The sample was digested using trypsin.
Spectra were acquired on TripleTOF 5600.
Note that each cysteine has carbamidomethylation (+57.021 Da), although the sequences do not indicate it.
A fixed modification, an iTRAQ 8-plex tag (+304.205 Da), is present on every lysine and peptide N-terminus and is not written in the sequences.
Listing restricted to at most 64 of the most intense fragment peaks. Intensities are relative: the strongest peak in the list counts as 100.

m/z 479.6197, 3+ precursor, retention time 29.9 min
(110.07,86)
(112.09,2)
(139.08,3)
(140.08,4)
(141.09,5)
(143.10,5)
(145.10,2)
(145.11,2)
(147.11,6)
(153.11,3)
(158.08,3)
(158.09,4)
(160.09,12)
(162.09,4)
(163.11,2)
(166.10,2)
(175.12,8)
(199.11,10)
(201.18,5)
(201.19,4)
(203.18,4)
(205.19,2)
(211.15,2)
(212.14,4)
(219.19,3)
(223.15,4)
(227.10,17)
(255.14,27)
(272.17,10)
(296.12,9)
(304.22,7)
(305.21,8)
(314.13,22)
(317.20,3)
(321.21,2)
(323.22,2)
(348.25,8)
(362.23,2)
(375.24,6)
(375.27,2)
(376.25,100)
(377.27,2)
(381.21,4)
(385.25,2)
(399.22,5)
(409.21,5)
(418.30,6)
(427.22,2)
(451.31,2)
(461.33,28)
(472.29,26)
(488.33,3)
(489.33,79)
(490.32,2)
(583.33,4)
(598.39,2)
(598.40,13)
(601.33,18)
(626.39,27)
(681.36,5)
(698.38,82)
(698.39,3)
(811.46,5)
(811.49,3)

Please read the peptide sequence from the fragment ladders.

The precursor at m/z 479.6197 with charge 3+ has a neutral mass of 1435.837 Da.

y-ion series, C-terminus onward, starting at 19.018 (water plus a proton):
y1 175.12: +156.10 = R
y2 272.17: +97.05 = P
y3 385.25: +113.08 = L/I
y4 472.29: +87.04 = S
y5 601.33: +129.04 = E
y6 698.38: +97.05 = P
y7 811.46: +113.08 = L/I
Whole peptide (MH+) minus the last y ion: 625.38 = an open gap

b series, N-terminal residue first, counted from a proton (1.007):
b1 376.25: +375.24 = A with the terminal +304.21
b2 489.33: +113.08 = L/I
b3 626.39: +137.06 = H

The matching peptide is ALHIPESLPR; 1435.845 Da is its calculated mass. The steps do not tell L from I, so the letters chosen there are not shown by the ladders.

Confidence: 99%
Ion assignments:
- 110.07: immonium H
- 112.09: immonium R-NH3
- 158.09: y1-NH3
- 175.12: y1
- 199.11: int(PE-CO)
- 227.10: int(PE)
- 255.14: y2-NH3
- 272.17: y2
- 296.12: int(PES-H2O)
- 314.13: int(PES)
- 348.25: a1
- 376.25: b1
- 385.25: y3
- 427.22: int(IPES)
- 461.33: a2
- 472.29: y4
- 489.33: b2
- 583.33: y5-H2O
- 598.40: a3
- 601.33: y5
- 626.39: b3
- 681.36: y6-NH3
- 698.38: y6
- 811.46: y7